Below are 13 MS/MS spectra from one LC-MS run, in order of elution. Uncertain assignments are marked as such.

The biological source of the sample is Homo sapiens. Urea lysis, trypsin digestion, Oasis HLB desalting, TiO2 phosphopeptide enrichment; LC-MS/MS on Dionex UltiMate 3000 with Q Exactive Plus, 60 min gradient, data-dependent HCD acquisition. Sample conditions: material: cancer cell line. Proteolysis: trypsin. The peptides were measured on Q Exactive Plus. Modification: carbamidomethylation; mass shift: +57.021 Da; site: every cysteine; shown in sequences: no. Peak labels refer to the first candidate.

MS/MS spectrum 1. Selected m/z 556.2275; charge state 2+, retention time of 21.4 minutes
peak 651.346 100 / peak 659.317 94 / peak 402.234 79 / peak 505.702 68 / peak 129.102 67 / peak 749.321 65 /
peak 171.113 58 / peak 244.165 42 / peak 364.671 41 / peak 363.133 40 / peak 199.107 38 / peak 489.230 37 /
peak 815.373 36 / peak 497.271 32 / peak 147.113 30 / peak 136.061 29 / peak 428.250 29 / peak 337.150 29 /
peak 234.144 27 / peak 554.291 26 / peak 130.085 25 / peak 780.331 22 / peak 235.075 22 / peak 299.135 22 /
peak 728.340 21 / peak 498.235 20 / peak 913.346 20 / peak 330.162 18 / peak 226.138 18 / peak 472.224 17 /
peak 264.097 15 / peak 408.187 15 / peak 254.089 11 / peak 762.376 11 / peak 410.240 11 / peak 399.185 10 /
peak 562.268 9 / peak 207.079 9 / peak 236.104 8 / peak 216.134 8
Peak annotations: 147.113 [y1] | 234.144 [y2] | 402.234 [y4] | 562.268 [y5] | 659.317 [y6] | 330.162 [y6^2+] | 913.346 [y8] | 505.702 [y9^2+] | 199.107 [b2] | 129.102 [y1-H2O] | 130.085 [y1-NH3] | 216.134 [y2-H2O] | 728.340 [y7-H3PO4] | 364.671 [y7-H3PO4^2+] | 815.373 [y8-H3PO4] | 408.187 [y8-H3PO4^2+] | 780.331 [b8-H3PO4] | 171.113 [a2]
Interpretation: TPSS(+79.97)PCPASK (0.98)
PTMs: phosphorylation on S4
Taxon: Homo sapiens

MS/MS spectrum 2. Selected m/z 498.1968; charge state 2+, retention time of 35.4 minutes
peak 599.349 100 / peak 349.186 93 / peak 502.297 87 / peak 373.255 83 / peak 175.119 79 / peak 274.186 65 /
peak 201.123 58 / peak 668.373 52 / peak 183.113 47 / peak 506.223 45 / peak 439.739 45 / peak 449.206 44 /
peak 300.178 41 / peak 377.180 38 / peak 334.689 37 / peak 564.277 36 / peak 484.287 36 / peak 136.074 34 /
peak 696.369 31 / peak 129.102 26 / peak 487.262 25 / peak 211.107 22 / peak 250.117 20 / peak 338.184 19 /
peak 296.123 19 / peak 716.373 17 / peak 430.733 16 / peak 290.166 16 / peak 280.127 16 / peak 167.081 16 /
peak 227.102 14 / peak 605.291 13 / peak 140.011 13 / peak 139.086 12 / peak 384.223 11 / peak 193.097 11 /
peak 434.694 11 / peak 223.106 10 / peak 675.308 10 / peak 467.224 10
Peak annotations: 175.119 [y1] | 338.184 [y2] | 467.224 [y3] | 564.277 [y4] | 140.011 [a1] | 449.206 [parent-H3PO4^2+] | 136.074 [immonium Y]
Interpretation: S(+79.97)YTPEYR (0.75); else SYT(+79.97)PEYR (0.20)
Too few site-determining ions to place the modification firmly.
Taxon: Homo sapiens

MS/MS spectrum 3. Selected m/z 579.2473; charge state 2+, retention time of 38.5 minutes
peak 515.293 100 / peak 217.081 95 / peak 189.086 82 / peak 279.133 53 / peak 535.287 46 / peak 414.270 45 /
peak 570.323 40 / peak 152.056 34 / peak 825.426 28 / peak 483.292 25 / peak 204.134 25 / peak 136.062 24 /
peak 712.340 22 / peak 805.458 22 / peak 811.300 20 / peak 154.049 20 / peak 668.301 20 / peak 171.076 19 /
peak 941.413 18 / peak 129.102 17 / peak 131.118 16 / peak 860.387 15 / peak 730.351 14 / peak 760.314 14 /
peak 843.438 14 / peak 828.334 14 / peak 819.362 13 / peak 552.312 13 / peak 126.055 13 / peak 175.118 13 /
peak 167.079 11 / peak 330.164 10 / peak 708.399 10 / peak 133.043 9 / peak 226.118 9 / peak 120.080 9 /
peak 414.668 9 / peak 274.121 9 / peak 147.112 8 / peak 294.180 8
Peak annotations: 147.112 [y1] | 204.134 [y2] | 414.270 [y4] | 668.301 [y6] | 828.334 [y7] | 414.668 [y7^2+] | 941.413 [y8] | 217.081 [b2] | 330.164 [b3] | 129.102 [y1-H2O] | 483.292 [y5-H3PO4] | 570.323 [y6-H3PO4] | 730.351 [y7-H3PO4] | 811.300 [y7-NH3] | 843.438 [y8-H3PO4] | 189.086 [a2] | 274.121 [internal-LC] | 133.043 [immonium C(cam)]
Interpretation: SELCSS(+79.97)PLGK (0.95)
PTMs: phosphorylation on S6
Taxon: Homo sapiens

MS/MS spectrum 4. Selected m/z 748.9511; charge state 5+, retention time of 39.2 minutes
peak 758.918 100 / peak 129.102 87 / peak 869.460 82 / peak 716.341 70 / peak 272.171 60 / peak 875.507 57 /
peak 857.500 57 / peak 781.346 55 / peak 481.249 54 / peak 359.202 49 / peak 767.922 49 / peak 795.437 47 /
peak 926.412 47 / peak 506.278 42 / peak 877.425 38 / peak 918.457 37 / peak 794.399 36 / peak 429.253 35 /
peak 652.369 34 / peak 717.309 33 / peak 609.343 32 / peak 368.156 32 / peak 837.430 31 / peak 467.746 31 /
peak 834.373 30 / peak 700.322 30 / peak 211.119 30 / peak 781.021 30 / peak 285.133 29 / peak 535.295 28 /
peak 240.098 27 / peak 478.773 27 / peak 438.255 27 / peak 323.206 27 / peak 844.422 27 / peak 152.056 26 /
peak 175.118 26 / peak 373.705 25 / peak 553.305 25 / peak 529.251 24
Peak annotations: 175.118 [y1] | 272.171 [y2] | 359.202 [y3] | 553.305 [y5] | 875.507 [y8] | 438.255 [y8^2+] | 767.922 [y15^2+] | 535.295 [y5-H2O] | 857.500 [y8-H2O] | 429.253 [y8-H2O^2+] | 758.918 [y15-H2O^2+] | 211.119 [b2-NH3] | 481.249 [b5-H3PO4] | 834.373 [b15-H3PO4^2+] | 323.206 [internal-PPK]
Interpretation: ARPSS(+79.97)PSTSWHRPAS(+79.97)PCPSPGPGHTLPPKPPSPR (0.20); else ARPSS(+79.97)PSTSWHRPASPCPS(+79.97)PGPGHTLPPKPPSPR (0.10); else ARPSS(+79.97)PS(+79.97)TSWHRPASPCPSPGPGHTLPPKPPSPR (0.05); else ARPSS(+79.97)PSTS(+79.97)WHRPASPCPSPGPGHTLPPKPPSPR (0.05); else something else (0.60)
Too few site-determining ions to place the modification firmly.

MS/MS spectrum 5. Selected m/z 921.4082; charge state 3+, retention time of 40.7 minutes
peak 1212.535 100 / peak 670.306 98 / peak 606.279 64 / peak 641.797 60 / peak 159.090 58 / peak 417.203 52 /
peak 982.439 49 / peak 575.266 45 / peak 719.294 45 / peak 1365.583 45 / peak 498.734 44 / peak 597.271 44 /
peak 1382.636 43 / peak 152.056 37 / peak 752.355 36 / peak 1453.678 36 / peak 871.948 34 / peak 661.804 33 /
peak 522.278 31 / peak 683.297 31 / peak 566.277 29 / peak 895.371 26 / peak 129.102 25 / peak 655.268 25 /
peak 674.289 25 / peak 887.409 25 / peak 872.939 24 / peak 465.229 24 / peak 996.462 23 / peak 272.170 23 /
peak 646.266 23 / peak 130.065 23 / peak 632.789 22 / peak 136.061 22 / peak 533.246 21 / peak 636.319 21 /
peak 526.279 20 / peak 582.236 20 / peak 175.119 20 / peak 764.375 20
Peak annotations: 465.229 [y5] | 566.277 [y6] | 752.355 [y7] | 982.439 [y9] | 1212.535 [y11] | 1382.636 [y13] | 1453.678 [y14] | 522.278 [b4] | 636.319 [b5] | 764.375 [b6] | 655.268 [b10^2+] | 719.294 [b12^2+] | 129.102 [y1-H2O] | 417.203 [b7-H3PO4^2+] | 996.462 [b8-H3PO4] | 498.734 [b8-H3PO4^2+] | 582.236 [b9-H2O^2+] | 606.279 [b10-H3PO4^2+] | 646.266 [b10-H2O^2+] | 641.797 [b11-H3PO4^2+] | 670.306 [b12-H3PO4^2+] | 159.090 [immonium W]
Interpretation: RVEHNQS(+79.97)YSQAGITETEWTSGSSK (0.99)
PTMs: phosphorylation on S7
Taxon: Homo sapiens

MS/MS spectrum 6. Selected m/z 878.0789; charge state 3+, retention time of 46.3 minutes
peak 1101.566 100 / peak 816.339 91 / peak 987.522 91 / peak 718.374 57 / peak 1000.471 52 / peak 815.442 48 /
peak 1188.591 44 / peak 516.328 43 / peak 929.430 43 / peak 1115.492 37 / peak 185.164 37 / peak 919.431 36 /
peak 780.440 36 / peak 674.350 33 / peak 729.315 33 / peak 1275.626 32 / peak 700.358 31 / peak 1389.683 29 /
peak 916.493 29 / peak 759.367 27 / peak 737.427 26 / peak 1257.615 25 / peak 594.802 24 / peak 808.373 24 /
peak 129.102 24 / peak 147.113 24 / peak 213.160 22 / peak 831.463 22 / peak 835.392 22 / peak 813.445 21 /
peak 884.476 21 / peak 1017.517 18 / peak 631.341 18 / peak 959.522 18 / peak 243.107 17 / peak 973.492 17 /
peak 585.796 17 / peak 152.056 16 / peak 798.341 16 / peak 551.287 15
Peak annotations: 147.113 [y1] | 729.315 [y6] | 816.339 [y7] | 929.430 [y8] | 1000.471 [y9] | 1115.492 [y10] | 213.160 [b2] | 516.328 [b4] | 815.442 [b7] | 916.493 [b8] | 987.522 [b9] | 1101.566 [b10] | 551.287 [b10^2+] | 1188.591 [b11] | 594.802 [b11^2+] | 1275.626 [b12] | 1389.683 [b13] | 759.367 [b14^2+] | 129.102 [y1-H2O] | 631.341 [y6-H3PO4] | 718.374 [y7-H3PO4] | 798.341 [y7-H2O] | 831.463 [y8-H3PO4] | 1017.517 [y10-H3PO4] | 585.796 [b11-H2O^2+] | 1257.615 [b12-H2O] | 808.373 [b15-NH3^2+] | 185.164 [a2] | 959.522 [a9] | 243.107 [internal-NQ]
Interpretation: VLFRPSDTANSSNQDALSSNTS(+79.97)LK (0.55); else VLFRPSDTANSSNQDALSSNT(+79.97)SLK (0.40); else VLFRPSDTANSSNQDALSS(+79.97)NTSLK (0.05)
Too few site-determining ions to place the modification firmly.
Taxon: Homo sapiens

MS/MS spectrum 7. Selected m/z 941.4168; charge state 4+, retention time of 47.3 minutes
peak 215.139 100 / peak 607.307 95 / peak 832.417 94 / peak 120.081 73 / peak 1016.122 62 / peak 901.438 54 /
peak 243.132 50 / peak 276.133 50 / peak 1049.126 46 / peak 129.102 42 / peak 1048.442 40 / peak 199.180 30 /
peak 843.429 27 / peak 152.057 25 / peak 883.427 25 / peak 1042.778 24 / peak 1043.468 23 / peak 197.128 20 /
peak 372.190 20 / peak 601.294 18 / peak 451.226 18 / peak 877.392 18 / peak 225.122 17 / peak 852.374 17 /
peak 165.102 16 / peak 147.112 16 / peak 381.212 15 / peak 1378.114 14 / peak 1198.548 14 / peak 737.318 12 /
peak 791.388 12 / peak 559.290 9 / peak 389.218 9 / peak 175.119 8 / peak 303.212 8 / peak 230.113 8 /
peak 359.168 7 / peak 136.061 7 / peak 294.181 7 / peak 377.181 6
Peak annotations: 147.112 [y1] | 294.181 [y2] | 381.212 [y3] | 607.307 [y5] | 832.417 [y7] | 737.318 [y12^2+] | 243.132 [b2] | 129.102 [y1-H2O] | 901.438 [y8-H3PO4] | 451.226 [y8-H3PO4^2+] | 1198.548 [y21-H3PO4^2+] | 1378.114 [y24-H3PO4^2+] | 225.122 [b2-H2O] | 372.190 [b3-H2O] | 601.294 [b5-H2O] | 215.139 [a2] | 230.113 [internal-QT] | 276.133 [internal-FQ] | 359.168 [internal-FQT-H2O] | 377.181 [internal-FQT] | 389.218 [internal-LFQ] | 120.081 [immonium F]
Interpretation: ELFQTPGHTEESMTDDKITEVSCKS(+79.97)PQPESFK (0.90)
PTMs: phosphorylation on S25
Taxon: Homo sapiens

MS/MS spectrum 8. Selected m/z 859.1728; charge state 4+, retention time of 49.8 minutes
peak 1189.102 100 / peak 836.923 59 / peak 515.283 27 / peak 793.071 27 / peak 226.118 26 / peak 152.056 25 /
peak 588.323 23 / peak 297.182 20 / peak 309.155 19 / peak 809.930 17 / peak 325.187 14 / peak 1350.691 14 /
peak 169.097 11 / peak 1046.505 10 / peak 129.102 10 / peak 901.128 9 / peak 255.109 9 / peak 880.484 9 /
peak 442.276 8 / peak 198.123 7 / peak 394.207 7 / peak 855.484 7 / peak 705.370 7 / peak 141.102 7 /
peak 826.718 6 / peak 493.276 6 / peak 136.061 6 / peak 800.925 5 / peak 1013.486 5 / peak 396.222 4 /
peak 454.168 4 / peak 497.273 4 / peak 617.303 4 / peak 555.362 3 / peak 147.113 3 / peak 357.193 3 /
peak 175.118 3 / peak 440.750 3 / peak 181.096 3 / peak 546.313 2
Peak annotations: 175.118 [y1] | 442.276 [y4] | 555.362 [y5] | 855.484 [y7] | 546.313 [y9^2+] | 836.923 [y14^2+] | 1189.102 [y21^2+] | 793.071 [y21^3+] | 901.128 [y25^3+] | 141.102 [internal-PA-CO] | 169.097 [internal-PA] | 198.123 [internal-PQ-CO] | 226.118 [internal-PQ] | 325.187 [internal-PAGV] | 394.207 [internal-PQPA] | 493.276 [internal-PAPAGV]
Interpretation: AST(+79.97)PQPAPAGVPALASQHPPEEEVHYHLPVAR (0.60); else AS(+79.97)TPQPAPAGVPALASQHPPEEEVHYHLPVAR (0.30)
Too few site-determining ions to place the modification firmly.
Taxon: Homo sapiens

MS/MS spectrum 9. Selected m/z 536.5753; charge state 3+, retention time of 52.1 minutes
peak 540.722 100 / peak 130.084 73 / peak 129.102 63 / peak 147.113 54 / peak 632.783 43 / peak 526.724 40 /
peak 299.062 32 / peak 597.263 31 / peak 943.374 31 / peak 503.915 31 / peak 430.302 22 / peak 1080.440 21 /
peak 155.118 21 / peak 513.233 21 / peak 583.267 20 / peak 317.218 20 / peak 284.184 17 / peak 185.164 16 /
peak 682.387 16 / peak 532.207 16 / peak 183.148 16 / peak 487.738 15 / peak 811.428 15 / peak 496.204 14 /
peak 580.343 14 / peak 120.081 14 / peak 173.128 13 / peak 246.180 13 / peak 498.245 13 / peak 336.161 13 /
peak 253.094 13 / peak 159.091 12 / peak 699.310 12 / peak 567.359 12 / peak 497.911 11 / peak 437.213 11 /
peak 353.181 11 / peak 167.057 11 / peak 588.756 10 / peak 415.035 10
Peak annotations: 147.113 [y1] | 246.180 [y2] | 317.218 [y3] | 430.302 [y4] | 567.359 [y5] | 284.184 [y5^2+] | 682.387 [y6] | 811.428 [y7] | 129.102 [y1-H2O] | 130.084 [y1-NH3] | 513.233 [b5-H3PO4] | 699.310 [b6-H3PO4] | 943.374 [b8-H3PO4] | 1080.440 [b9-H3PO4] | 540.722 [b9-H3PO4^2+] | 597.263 [b10-H3PO4^2+] | 632.783 [b11-H3PO4^2+] | 253.094 [a2] | 503.915 [parent-H3PO4^3+] | 437.213 [internal-DHLA] | 159.091 [immonium W]
Interpretation: S(+79.97)LTNDWEDHLAVK (0.90); else SLT(+79.97)NDWEDHLAVK (0.10)
Too few site-determining ions to place the modification firmly.
PTMs: phosphorylation on S1

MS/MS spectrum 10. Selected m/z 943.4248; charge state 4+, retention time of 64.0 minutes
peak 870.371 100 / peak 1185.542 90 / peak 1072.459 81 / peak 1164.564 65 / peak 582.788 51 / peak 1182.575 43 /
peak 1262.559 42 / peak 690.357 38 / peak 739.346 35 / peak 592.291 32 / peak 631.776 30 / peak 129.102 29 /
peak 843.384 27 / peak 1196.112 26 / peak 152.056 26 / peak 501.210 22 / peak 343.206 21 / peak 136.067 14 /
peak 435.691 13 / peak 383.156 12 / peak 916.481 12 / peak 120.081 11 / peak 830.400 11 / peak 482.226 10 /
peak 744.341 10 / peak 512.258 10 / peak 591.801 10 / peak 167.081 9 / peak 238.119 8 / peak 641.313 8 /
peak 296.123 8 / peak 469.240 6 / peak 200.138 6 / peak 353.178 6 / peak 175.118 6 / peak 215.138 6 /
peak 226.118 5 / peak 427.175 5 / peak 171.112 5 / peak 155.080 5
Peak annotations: 175.118 [y1] | 343.206 [y3] | 1262.559 [y12] | 631.776 [y12^2+] | 512.258 [b4] | 641.313 [b5] | 870.371 [b7] | 435.691 [b7^2+] | 501.210 [b8^2+] | 1072.459 [b9] | 1185.542 [b10] | 1164.564 [y12-H3PO4] | 582.788 [y12-H3PO4^2+] | 427.175 [b7-NH3^2+] | 215.138 [internal-LT] | 353.178 [internal-PPTG] | 120.081 [immonium F]
Interpretation: HNLFEDNMALPSES(+79.97)VSSLTDLKPPTGSNQAS(+79.97)PAR (0.20); else HNLFEDNMALPSESVS(+79.97)SLTDLKPPTGSNQAS(+79.97)PAR (0.20); else HNLFEDNMALPSESVSS(+79.97)LTDLKPPTGSNQAS(+79.97)PAR (0.15); else HNLFEDNMALPS(+79.97)ESVSSLTDLKPPTGSNQAS(+79.97)PAR (0.15); else something else (0.30)
Too few site-determining ions to place the modification firmly.

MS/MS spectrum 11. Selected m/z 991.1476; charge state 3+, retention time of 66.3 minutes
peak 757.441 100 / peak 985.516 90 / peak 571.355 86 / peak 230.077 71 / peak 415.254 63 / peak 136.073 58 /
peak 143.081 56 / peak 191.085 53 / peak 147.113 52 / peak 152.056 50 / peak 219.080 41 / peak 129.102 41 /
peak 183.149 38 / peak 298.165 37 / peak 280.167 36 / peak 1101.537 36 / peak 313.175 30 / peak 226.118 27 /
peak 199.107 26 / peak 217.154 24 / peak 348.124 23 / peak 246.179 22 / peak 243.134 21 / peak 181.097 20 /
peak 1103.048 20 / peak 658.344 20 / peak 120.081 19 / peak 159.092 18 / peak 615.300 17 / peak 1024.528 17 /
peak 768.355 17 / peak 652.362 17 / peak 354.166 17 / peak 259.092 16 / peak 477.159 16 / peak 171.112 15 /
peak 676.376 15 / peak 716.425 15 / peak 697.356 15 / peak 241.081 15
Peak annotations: 147.113 [y1] | 246.179 [y2] | 716.425 [y6] | 985.516 [y9] | 652.362 [b6] | 129.102 [y1-H2O]
Interpretation: QALEPLPQGIQESLNNSS(+79.97)PGDLEEVVK (0.40); else QALEPLPQGIQESLNNS(+79.97)SPGDLEEVVK (0.10); else QALEPLPQGIQES(+79.97)LNNSSPGDLEEVVK (0.05); else something else (0.45)
Too few site-determining ions to place the modification firmly.

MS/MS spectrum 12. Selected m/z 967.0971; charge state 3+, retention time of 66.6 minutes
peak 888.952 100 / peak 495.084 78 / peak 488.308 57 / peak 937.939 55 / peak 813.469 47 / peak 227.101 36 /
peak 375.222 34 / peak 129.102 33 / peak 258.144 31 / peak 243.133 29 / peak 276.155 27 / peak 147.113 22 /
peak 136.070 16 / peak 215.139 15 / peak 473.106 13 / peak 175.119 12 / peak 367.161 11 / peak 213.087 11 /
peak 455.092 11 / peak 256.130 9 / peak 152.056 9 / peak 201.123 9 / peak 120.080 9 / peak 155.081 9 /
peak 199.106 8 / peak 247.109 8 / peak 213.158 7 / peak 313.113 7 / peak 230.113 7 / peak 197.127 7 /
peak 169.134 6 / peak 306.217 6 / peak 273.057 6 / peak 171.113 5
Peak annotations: 147.113 [y1] | 276.155 [y2] | 375.222 [y3] | 488.308 [y4] | 813.469 [y7] | 243.133 [b2] | 129.102 [y1-H2O] | 258.144 [y2-H2O] | 937.939 [y16-H3PO4^2+] | 215.139 [a2] | 199.106 [internal-PE-CO] | 213.087 [internal-PD] | 213.158 [internal-VI] | 227.101 [internal-PE] | 256.130 [internal-SAP]
Interpretation: LENSVSAPEPDIS(+79.97)EEELS(+79.97)PEVIVEK (0.70); else LENSVS(+79.97)APEPDISEEELS(+79.97)PEVIVEK (0.10); else LENS(+79.97)VSAPEPDISEEELS(+79.97)PEVIVEK (0.10)
Too few site-determining ions to place the modification firmly.
Taxon: Homo sapiens

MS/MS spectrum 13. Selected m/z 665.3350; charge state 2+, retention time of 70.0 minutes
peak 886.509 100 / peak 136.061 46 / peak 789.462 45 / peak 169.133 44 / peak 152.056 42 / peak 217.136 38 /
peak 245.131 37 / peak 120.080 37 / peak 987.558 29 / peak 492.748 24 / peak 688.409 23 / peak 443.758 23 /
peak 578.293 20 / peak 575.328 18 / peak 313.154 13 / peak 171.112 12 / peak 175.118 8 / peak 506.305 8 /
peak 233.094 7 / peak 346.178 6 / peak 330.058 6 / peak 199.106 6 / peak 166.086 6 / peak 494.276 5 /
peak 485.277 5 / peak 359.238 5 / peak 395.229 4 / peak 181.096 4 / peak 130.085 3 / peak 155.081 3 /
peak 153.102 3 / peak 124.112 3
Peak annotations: 175.118 [y1] | 359.238 [y3] | 506.305 [y4] | 492.748 [y8^2+] | 245.131 [b2] | 346.178 [b3] | 575.328 [y5-H3PO4] | 688.409 [y6-H3PO4] | 789.462 [y7-H3PO4] | 395.229 [y7-H3PO4^2+] | 886.509 [y8-H3PO4] | 443.758 [y8-H3PO4^2+] | 987.558 [y9-H3PO4] | 217.136 [a2] | 171.112 [internal-TP-CO] | 181.096 [internal-TP-H2O] | 199.106 [internal-TP] | 233.094 [internal-MT] | 120.080 [immonium F]
Interpretation: LMTPTLS(+79.97)FLAR (0.99)
PTMs: phosphorylation on S7
Taxon: Homo sapiens